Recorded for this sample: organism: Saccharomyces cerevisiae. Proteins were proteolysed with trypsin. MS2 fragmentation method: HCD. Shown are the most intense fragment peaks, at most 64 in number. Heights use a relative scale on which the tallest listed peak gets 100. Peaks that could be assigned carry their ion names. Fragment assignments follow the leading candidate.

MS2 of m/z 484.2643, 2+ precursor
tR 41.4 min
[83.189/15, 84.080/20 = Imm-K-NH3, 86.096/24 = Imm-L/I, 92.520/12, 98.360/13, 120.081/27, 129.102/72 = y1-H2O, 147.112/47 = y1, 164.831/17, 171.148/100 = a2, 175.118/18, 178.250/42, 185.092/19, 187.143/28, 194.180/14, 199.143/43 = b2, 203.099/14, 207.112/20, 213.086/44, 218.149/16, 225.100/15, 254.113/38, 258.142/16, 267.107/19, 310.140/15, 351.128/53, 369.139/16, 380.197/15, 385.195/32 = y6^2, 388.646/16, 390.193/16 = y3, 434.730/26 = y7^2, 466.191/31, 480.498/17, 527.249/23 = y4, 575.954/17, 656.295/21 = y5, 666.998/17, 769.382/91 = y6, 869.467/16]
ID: VVLEHENK
Conf.: confident
Formula: C42H70N12O14; Calculated mass: 966.5134 Da; Precursor error: +0.6 ppm; Cleavages seen: 6 of 7; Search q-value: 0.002; Precursor neutral mass: 966.514 Da; Stretches of unproven order: E6-N7